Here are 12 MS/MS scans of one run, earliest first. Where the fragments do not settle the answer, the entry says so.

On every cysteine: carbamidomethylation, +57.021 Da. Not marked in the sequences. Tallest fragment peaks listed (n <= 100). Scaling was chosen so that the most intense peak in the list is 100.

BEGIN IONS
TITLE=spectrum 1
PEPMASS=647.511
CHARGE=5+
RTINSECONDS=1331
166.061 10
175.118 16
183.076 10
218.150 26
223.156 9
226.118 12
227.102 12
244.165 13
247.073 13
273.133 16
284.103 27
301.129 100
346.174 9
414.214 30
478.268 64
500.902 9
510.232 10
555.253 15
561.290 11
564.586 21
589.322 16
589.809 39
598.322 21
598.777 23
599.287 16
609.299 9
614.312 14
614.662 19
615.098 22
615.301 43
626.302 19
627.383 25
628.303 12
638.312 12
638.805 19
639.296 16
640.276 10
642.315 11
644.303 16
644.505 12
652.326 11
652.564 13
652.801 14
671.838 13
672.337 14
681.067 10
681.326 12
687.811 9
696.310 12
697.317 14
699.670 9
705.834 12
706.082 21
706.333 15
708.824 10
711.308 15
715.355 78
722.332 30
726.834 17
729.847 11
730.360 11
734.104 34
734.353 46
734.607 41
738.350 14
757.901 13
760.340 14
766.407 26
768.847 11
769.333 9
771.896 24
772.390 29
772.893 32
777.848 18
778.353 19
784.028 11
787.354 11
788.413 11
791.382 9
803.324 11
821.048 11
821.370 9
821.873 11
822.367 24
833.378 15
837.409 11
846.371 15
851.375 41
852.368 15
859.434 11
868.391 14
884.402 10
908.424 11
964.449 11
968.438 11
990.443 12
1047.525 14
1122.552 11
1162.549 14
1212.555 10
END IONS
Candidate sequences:
#1 YHLVDKEHDSGEGSHISGQSN(+0.98)GRDPQALAK: high, 85%
Explained intensity: 30%
Assignments:
mz,ion
218.15,y2 +AK
627.38,y6
478.27,y9++ +GRD
671.84,y13++
715.36,y14++ +S
771.90,y15++ +I
699.67,y21+++
301.13,b2 +YH
414.21,b3 +L
628.30,b5 +VD
777.85,b14++
846.37,b15++ +H
564.59,b15+++
760.34,b21+++
968.44,b27+++
768.85,b14-H2O++
769.33,b14-NH3++
273.13,a2
510.23,int(DKEH)
672.34,y13++ M+1
778.35,b14++ M+1

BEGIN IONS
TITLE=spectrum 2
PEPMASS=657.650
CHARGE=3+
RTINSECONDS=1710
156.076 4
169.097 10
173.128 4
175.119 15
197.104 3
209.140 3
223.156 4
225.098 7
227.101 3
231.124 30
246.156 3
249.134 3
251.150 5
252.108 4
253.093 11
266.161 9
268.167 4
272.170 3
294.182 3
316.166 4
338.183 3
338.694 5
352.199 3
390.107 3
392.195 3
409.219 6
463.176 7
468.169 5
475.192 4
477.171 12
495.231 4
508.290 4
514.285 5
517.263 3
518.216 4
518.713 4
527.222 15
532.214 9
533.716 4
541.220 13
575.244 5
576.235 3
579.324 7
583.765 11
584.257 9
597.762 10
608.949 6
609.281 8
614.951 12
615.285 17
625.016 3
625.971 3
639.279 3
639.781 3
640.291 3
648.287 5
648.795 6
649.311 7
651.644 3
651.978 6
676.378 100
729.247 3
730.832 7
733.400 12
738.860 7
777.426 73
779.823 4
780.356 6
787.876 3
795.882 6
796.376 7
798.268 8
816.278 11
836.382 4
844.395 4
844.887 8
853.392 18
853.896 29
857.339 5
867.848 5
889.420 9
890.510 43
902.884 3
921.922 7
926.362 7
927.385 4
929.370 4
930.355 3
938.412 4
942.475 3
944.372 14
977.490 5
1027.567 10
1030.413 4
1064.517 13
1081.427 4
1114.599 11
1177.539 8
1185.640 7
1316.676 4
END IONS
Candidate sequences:
#1 KHNN(+0.98)CMASHLTPAVYAR: low, 55%
#2 KHN(+0.98)NCMASHLTPAVYAR: low, 45%
Assignments for the leading candidate:
mz,ion
175.12,y1 +R
246.16,y2 +A
409.22,y3 +Y
508.29,y4 +V
579.32,y5 +A
676.38,y6 +P
338.69,y6++
777.43,y7 +T
890.51,y8 +L
1027.57,y9 +H
514.29,y9++
1114.60,y10 +S
1185.64,y11 +A
1316.68,y12 +M
738.86,y13++ +C
796.38,y14++ +N(+0.98)
853.39,y15++ +N
921.92,y16++ +H
614.95,y16+++
266.16,b2 +KH
495.23,b4 +NN(+0.98)
857.34,b7 +CMA
944.37,b8 +S
1081.43,b9 +H
541.22,b9++
597.76,b10++ +L
648.29,b11++ +T
392.20,y3-NH3
844.40,y15-H2O++
844.89,y15-NH3++
249.13,b2-NH3
926.36,b8-H2O
532.21,b9-H2O++
639.28,b11-H2O++
651.64,p-H2O+++
651.98,p-NH3+++
169.10,int(PA)
197.10,int(SH-CO)
223.16,int(HL-CO)
225.10,int(SH)
251.15,int(HL)
252.11,int(HN)
268.17,int(PAV)
338.18,int(SHL)
352.20,int(HLT)
390.11,int(NN(+0.98)C)
615.29,y16+++ M+1
639.78,b11-H2O++ M+1
853.90,y15++ M+1

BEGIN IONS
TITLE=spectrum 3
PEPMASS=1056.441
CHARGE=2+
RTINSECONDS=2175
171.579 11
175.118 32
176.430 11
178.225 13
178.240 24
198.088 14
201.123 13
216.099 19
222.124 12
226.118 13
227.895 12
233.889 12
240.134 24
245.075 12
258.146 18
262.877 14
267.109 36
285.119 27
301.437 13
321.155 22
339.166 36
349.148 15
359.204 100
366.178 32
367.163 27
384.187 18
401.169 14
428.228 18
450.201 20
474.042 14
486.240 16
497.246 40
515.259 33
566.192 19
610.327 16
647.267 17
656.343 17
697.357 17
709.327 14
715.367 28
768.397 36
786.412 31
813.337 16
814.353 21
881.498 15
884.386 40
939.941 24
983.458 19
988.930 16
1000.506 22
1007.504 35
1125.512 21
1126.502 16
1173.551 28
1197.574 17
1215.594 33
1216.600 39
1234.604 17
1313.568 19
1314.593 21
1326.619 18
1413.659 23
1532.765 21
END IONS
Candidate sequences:
#1 QSS(+79.97)VTSQSQDVASLSS(+79.97)PSR selected as M+1: low, 50%
#2 QSSVT(+79.97)SQSQDVASLSS(+79.97)PSR selected as M+1: very low, 15%
#3 QS(+79.97)SVTSQSQDVASLSS(+79.97)PSR selected as M+1: very low, 15%
#4 QSSVTS(+79.97)QSQDVASLSS(+79.97)PSR selected as M+1: very low, 10%
Assignments for the leading candidate:
mz,ion
175.12,y1 +R
359.20,y3 +PS
813.34,y7
884.39,y8 +A
983.46,y9 +V
1313.57,y12 +SQD
216.10,b2 +QS
428.23,y4-H3PO4
515.26,y5-H3PO4
715.37,y7-H3PO4
786.41,y8-H3PO4
1000.51,y10-H3PO4
1215.59,y12-H3PO4
198.09,b2-H2O
285.12,b3-H3PO4
384.19,b4-H3PO4
566.19,b5-NH3
240.13,int(VAS-H2O)
258.15,int(VAS)
1216.60,y12-H3PO4 M+1

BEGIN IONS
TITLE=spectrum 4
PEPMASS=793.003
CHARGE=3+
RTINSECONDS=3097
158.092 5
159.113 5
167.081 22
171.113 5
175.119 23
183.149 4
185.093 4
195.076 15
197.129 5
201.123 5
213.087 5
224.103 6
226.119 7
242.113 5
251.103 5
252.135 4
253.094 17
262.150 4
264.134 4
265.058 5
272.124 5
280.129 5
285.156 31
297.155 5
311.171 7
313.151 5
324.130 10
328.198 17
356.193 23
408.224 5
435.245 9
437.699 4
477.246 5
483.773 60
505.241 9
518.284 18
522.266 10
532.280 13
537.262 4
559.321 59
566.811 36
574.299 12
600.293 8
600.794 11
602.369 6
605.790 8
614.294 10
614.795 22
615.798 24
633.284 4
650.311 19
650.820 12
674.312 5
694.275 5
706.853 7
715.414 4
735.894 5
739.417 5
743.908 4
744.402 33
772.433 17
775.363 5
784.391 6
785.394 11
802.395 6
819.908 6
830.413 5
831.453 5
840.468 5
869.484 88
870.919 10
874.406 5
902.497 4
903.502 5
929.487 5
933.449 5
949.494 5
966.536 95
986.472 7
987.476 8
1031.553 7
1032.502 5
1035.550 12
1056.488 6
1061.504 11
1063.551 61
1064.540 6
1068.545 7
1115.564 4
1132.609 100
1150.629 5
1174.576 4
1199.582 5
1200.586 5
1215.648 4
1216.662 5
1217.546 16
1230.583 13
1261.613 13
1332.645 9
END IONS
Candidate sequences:
#1 QS(+79.97)VMNS(+79.97)PTATMNNTHSNILR selected as M+1: high, 85%
Explained intensity: 9%
Assignments:
mz,ion
175.12,y1 +R
602.37,y5
739.42,y6 +H
840.47,y7 +T
1068.55,y9 +NN
1199.58,y10 +M
600.29,y10++
650.82,y11++ +T
785.39,y14++ +PTA
158.09,y1-NH3
819.91,y15-H3PO4++
297.16,b3-H3PO4
600.79,y10++ M+1
1200.59,y10 M+1

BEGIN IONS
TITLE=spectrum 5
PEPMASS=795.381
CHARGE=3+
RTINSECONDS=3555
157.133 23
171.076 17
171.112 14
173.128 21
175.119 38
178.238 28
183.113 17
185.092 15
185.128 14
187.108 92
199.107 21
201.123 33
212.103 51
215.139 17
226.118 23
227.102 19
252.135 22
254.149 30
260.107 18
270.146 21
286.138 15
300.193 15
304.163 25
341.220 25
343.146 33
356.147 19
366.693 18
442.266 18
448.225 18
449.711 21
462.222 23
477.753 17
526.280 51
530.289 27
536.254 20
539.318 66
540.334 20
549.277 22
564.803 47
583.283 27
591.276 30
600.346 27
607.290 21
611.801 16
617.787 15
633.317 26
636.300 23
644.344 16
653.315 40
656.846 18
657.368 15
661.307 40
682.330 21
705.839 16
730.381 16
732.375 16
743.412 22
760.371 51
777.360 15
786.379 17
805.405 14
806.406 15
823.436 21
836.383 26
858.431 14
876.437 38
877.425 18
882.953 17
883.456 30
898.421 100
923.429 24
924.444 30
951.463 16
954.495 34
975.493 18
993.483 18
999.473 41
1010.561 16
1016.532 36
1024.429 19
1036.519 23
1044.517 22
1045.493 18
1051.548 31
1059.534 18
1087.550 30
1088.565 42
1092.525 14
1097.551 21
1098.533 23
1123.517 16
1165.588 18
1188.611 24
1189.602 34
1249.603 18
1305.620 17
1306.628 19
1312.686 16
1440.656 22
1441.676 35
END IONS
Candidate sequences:
#1 VCVGS(+79.97)PPGPGLGSSPPGAEGAPSLR selected as M+1: very low, 35%
#2 VCVGSPPGPGLGSS(+79.97)PPGAEGAPSLR selected as M+1: very low, 10%
Assignments for the leading candidate:
mz,ion
175.12,y1 +R
600.35,y6
954.50,y10
477.75,y10++
1051.55,y11 +P
526.28,y11++
260.11,b2 +VC

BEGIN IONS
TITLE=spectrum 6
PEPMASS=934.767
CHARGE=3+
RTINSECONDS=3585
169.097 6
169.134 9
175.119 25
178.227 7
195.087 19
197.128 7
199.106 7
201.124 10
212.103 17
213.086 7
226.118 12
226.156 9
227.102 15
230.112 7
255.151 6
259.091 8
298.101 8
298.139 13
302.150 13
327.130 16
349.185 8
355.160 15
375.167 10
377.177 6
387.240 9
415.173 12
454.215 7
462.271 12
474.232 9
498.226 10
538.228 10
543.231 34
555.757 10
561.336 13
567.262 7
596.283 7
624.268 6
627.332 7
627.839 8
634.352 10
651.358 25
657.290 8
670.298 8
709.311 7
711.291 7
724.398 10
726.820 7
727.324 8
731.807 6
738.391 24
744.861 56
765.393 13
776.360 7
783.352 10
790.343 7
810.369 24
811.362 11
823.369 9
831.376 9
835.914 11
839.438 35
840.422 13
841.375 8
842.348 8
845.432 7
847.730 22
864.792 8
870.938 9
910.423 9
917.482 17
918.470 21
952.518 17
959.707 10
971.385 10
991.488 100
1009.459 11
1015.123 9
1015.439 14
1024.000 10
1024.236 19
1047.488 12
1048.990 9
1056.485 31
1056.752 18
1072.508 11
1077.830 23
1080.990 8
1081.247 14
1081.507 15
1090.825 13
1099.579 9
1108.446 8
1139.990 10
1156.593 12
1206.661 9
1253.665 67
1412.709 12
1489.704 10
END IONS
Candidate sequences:
#1 VPAEGSEGTPEGQAGT(+79.97)PGFLTSPELHR selected as M+1: low, 50%
#2 VPAEGSEGT(+79.97)PEGQAGTPGFLTSPELHR selected as M+1: very low, 35%
Assignments for the leading candidate:
mz,ion
175.12,y1 +R
651.36,y5
738.39,y6 +S
839.44,y7 +T
952.52,y8 +L
1099.58,y9 +F
1156.59,y10 +G
1253.67,y11 +P
627.33,y11++
197.13,b2 +VP
670.30,b7
727.32,b8 +G
709.31,b8-H2O
810.37,b9-H2O
169.13,a2
298.14,int(PAE)
302.15,int(PGF)
355.16,int(PAEG)
627.84,y11++ M+1

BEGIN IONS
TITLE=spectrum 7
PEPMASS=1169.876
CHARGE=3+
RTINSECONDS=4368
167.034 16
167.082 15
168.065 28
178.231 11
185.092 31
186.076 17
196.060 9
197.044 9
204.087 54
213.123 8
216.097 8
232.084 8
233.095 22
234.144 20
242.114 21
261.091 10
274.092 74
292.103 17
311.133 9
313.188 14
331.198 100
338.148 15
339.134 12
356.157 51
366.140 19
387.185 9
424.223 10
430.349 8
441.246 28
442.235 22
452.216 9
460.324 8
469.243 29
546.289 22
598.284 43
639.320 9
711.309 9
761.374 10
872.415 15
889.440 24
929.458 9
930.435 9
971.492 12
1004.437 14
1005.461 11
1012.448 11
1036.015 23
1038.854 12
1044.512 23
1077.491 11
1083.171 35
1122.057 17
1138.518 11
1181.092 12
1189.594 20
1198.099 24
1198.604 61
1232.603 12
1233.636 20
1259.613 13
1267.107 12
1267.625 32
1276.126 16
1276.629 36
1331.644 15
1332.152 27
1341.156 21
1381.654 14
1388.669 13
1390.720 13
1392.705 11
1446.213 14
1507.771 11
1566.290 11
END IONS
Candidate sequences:
#1 EMPGSNIES(+79.97)SPEVEERPAVLSALDQ(+0.98)SQSQPSK: low, 50%
#2 EMPGSNIESS(+79.97)PEVEERPAVLSALDQSQSQPSK selected as M+1: very low, 25%
#3 EMPGSNIESSPEVEERPAVLS(+79.97)ALDQSQSQPSK selected as M+1: very low, 5%
Assignments for the leading candidate:
mz,ion
234.14,y2 +SK
331.20,y3 +P
546.29,y5 +SQ
761.37,y7 +SQ
1005.46,y9 +DQ(+0.98)
971.49,y18++
1036.02,y19++ +E
1198.60,y22++ +PEV
1083.17,y30+++
261.09,b2 +EM
313.19,y3-H2O
441.25,y4-H2O
442.24,y4-NH3
872.42,y8-H2O
1189.59,y22-H2O++
1276.63,y24-H3PO4++
1341.16,y25-H3PO4++
711.31,b7-H2O
233.10,a2
242.11,int(PGS)
356.16,int(PGSN)
387.19,int(SALD)
469.24,int(PGSNI)
598.28,int(PGSNIE)

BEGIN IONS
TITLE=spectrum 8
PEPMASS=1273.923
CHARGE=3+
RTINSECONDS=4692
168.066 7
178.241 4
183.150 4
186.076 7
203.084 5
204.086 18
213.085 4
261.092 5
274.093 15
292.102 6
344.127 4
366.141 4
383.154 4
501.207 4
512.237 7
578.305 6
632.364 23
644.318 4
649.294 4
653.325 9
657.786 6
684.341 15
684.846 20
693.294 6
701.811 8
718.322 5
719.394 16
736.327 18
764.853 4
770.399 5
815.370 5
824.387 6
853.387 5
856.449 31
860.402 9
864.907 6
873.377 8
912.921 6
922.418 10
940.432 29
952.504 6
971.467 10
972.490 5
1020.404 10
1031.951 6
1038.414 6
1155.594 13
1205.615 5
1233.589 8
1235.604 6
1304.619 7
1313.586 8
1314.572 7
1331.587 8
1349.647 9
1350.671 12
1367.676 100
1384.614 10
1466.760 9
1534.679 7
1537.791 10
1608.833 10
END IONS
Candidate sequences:
#1 ELCSGPARS(+79.97)PPVAMETASTGMAAVPDALDHSPSSTLK selected as M+1: low, 60%
#2 ELCS(+79.97)GPARSPPVAMETASTGMAAVPDALDHSPSSTLK selected as M+1: very low, 25%
Assignments for the leading candidate:
mz,ion
632.36,y6
719.39,y7 +S
856.45,y8 +H
971.47,y9 +D
1155.59,y11 +AL
578.31,y11++
1367.68,y13 +PD
684.34,y13++
1466.76,y14 +V
1537.79,y15 +A
1608.83,y16 +A
1038.41,b9
1331.59,b12 +PPV
701.81,b13++ +A
1349.65,y13-H2O
1350.67,y13-NH3
1235.60,y25-H2O++
853.39,b8-H2O
940.43,b9-H3PO4
1020.40,b9-H2O
1233.59,b12-H3PO4
1313.59,b12-H2O
1314.57,b12-NH3
657.79,b12-NH3++
1304.62,b13-H3PO4
1384.61,b13-H2O
693.29,b13-NH3++
873.38,b16-H2O++
1031.95,b20-NH3++
203.08,int(AM)
261.09,int(ME)
512.24,int(PDALD)
649.29,int(PDALDH)
684.85,y13++ M+1

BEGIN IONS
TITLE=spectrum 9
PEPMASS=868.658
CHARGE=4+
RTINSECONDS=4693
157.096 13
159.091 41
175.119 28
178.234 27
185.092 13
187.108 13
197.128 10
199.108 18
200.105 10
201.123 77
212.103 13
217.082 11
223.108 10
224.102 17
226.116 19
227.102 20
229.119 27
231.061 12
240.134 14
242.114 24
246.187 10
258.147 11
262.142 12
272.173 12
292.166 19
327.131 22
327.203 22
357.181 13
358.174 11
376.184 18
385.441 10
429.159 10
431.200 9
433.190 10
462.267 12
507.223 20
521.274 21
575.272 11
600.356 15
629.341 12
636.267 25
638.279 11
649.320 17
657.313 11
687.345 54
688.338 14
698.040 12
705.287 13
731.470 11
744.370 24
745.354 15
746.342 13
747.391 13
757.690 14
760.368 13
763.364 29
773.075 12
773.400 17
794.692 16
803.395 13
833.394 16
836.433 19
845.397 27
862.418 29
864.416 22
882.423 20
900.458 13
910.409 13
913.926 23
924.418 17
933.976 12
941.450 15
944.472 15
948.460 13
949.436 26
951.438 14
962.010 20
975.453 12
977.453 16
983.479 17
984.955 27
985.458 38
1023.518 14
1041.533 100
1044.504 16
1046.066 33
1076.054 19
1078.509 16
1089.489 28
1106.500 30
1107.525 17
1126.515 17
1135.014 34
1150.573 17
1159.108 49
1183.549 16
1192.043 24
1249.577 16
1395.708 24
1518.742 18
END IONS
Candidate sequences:
#1 DLYKENPNDLGGWAAHGDRESPADLLEMNDK selected as M+1: very high, 98%
Explained intensity: 33%
Assignments:
mz,ion
262.14,y2 +DK
376.18,y3 +N
507.22,y4 +M
636.27,y5 +E
862.42,y7 +LL
977.45,y8 +D
845.40,y15++
913.93,y16++ +H
949.44,y17++ +A
984.96,y18++ +A
1106.50,y20++ +GW
1135.01,y21++ +G
941.45,y26+++
229.12,b2 +DL
649.32,b5 +YKE
763.36,b6 +N
1089.49,b9 +PND
358.17,y3-H2O
1126.52,y21-NH3++
745.35,b6-H2O
746.34,b6-NH3
882.42,b16-H2O++
201.12,a2
327.13,int(PND)
159.09,imm W
985.46,y18++ M+1

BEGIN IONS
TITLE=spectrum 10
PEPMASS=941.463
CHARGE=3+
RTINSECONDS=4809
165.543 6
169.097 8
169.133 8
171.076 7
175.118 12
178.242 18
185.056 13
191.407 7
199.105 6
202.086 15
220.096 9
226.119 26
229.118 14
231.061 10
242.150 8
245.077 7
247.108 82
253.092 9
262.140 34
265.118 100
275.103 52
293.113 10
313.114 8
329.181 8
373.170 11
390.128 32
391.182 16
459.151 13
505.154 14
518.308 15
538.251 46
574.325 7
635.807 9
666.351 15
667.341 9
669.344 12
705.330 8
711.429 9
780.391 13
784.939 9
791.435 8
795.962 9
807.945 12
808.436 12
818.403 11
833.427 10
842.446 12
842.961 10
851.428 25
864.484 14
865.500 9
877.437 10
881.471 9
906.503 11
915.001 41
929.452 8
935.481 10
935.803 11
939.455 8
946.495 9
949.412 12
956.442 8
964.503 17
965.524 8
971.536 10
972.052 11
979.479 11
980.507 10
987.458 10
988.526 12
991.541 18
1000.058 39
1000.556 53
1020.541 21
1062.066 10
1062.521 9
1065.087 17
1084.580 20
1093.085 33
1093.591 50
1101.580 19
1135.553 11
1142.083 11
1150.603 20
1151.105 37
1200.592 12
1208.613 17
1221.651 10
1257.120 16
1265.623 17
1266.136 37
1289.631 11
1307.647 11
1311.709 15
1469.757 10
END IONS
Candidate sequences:
#1 EYDDN(+0.98)GEGITIFRPLHLANKFEDK: high, 90%
Explained intensity: 55%
Assignments:
mz,ion
262.14,y2 +DK
391.18,y3 +E
538.25,y4 +F
666.35,y5 +K
780.39,y6 +N
851.43,y7 +A
964.50,y8 +L
1101.58,y9 +H
1311.71,y11 +PL
807.95,y13++ +FR
864.48,y14++ +I
915.00,y15++ +T
971.54,y16++ +I
1000.06,y17++ +G
1093.09,y19++ +GE
1150.60,y20++ +N(+0.98)
1265.62,y22++ +DD
293.11,b2 +EY
373.17,y3-H2O
833.43,y7-H2O
946.50,y8-H2O
906.50,y15-NH3++
991.54,y17-NH3++
1084.58,y19-NH3++
1142.08,y20-NH3++
1257.12,y22-NH3++
275.10,b2-H2O
390.13,b3-H2O
505.15,b4-H2O
265.12,a2
231.06,int(DD)
245.08,int(ED)
518.31,int(TIFR)
1000.56,y17++ M+1
1093.59,y19++ M+1
1151.11,y20++ M+1

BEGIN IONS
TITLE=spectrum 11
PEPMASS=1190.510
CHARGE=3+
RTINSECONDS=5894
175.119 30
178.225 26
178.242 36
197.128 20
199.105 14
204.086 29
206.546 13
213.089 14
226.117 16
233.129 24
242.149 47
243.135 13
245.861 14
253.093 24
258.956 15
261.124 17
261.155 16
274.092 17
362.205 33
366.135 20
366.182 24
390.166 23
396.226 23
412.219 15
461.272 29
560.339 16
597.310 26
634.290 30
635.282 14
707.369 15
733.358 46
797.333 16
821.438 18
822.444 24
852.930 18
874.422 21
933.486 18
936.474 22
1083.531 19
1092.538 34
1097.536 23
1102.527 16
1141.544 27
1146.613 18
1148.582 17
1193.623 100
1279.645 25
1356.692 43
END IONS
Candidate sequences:
#1 LQSTEFS(+79.97)PS(+79.97)GSEAGS(+79.97)PGLQIYPYEMLVVTNK: very low, 15%
#2 LQSTEFS(+79.97)PSGS(+79.97)EAGS(+79.97)PGLQIYPYEMLVVTNK: very low, 15%
#3 LQS(+79.97)TEFS(+79.97)PSGSEAGS(+79.97)PGLQIYPYEMLVVTNK: very low, 10%
#4 LQST(+79.97)EFS(+79.97)PSGSEAGS(+79.97)PGLQIYPYEMLVVTNK: very low, 5%
Assignments for the leading candidate:
mz,ion
261.16,y2 +NK
362.21,y3 +T
461.27,y4 +V
560.34,y5 +V
1193.62,y10
597.31,y10++
1356.69,y11 +Y
242.15,b2 +LQ
412.22,b4-H2O
390.17,int(PYE)
396.23,int(PGLQ)
634.29,int(PYEML)
733.36,int(PYEMLV)

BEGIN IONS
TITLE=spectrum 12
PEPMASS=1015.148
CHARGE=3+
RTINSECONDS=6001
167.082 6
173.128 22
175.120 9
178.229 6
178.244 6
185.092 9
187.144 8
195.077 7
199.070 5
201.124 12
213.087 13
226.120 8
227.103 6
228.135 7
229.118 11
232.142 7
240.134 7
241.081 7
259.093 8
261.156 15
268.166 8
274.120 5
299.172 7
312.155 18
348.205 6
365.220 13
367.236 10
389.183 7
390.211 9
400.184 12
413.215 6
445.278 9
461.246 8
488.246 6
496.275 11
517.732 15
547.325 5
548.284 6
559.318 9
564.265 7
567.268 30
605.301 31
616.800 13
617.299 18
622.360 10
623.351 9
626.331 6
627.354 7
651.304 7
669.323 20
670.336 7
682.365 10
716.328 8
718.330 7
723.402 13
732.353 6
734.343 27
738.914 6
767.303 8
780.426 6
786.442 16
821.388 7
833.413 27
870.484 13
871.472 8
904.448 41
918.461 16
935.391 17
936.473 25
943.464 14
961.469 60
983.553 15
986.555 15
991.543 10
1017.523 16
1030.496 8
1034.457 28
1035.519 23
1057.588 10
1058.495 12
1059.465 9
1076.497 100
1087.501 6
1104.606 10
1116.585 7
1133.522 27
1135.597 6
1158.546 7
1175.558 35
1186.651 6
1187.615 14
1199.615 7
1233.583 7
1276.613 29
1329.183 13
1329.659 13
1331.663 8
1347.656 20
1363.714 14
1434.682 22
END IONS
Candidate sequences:
#1 SPSQS(+79.97)SLPAVVVETFSATVN(+0.98)GAVEGSAGTGR: high, 90%
Explained intensity: 53%
Assignments:
mz,ion
175.12,y1 +R
232.14,y2 +G
390.21,y4 +GT
461.25,y5 +A
548.28,y6 +S
605.30,y7 +G
734.34,y8 +E
833.41,y9 +V
904.45,y10 +A
961.47,y11 +G
1076.50,y12 +N(+0.98)
1175.56,y13 +V
1276.61,y14 +T
1347.66,y15 +A
1434.68,y16 +S
185.09,b2 +SP
400.18,b4 +SQ
767.30,b7 +S(+79.97)SL
935.39,b9 +PA
1034.46,b10 +V
1133.52,b11 +V
716.33,y8-H2O
943.46,y11-H2O
1058.50,y12-H2O
1059.47,y12-NH3
1158.55,y13-NH3
1329.66,y15-H2O
167.08,b2-H2O
669.32,b7-H3PO4
936.47,b10-H3PO4
173.13,int(SL-CO)
201.12,int(SL)
228.14,int(GAV)
229.12,int(VE)
268.17,int(PAV)
367.24,int(PAVV)

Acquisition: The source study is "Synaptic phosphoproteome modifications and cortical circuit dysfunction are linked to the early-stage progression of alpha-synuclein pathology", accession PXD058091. The sample is from Mus musculus. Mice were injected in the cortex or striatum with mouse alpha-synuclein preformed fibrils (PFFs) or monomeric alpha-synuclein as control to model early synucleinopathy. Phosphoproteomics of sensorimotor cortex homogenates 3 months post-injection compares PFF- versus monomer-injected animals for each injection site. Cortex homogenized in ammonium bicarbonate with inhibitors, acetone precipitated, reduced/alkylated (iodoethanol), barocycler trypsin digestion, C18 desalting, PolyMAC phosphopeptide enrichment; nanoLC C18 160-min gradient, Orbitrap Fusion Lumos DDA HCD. Experimental condition: strain: C57; material: sensorimotor cortex homogenate; treatment: alpha-synuclein preformed fibrils; time: 3 months post-injection; extract: phosphopeptide enrichment (PolyMAC). The digestion used trypsin. Data were collected with HCD fragmentation on Orbitrap Fusion Lumos.